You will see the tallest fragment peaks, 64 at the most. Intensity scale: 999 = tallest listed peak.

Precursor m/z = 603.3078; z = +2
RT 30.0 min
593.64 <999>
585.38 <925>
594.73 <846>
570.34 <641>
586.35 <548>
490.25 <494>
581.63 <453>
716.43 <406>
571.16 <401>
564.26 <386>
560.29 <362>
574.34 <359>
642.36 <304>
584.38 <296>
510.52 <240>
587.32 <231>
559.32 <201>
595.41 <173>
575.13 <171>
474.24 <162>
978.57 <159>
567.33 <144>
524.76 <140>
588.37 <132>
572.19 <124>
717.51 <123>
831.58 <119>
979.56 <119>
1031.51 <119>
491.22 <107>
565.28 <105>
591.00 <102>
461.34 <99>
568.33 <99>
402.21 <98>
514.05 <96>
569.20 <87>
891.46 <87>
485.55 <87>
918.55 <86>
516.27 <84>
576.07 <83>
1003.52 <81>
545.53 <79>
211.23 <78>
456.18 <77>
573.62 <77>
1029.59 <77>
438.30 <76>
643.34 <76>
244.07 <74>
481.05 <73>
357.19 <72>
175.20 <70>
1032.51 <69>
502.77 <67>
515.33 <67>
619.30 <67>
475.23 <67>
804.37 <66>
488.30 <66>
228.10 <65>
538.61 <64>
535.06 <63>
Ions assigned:
- y(1), 175.20
- b(2)-NH3, 211.23
- b(2), 228.10
- b(3)-H2O, 357.19
- y(3), 402.21
- b(4), 490.25
- b(4) iso1, 491.22
- y(4), 516.27
- b(5), 619.30
- y(6), 716.43
- y(6) iso1, 717.51
- b(7), 804.37
- y(7), 831.58
- b(8), 918.55
- y(8), 978.57
- y(8) iso1, 979.56
- a(9), 1003.52
- b(9), 1031.51
- b(9) iso1, 1032.51
Sequence: ARFDEANNIR, very high
Precursor mass error: +5.1 ppm
Bonds covered: 8 of 9
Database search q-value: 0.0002
From protein: Polyphosphate kinase (ppk, A0A1E7Z0M6)
Neutral mass: 1204.601 Da
Order not shown by the fragments: A1-R2

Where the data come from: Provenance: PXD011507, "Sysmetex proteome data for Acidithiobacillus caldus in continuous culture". Sample species: Acidithiobacillus caldus. Sample conditions: strain: DSM 8584; genome: GCF_000175575.2; setting: axenic continuous culture, 38 °C; medium: Mackintosh basal salt medium with 5 mM potassium tetrathionate, pH 2.0. Digestion was done with trypsin. The instrument was LTQ Orbitrap Elite, and the fragmentation method was CID. Fragment tolerance: 0.5 m/z.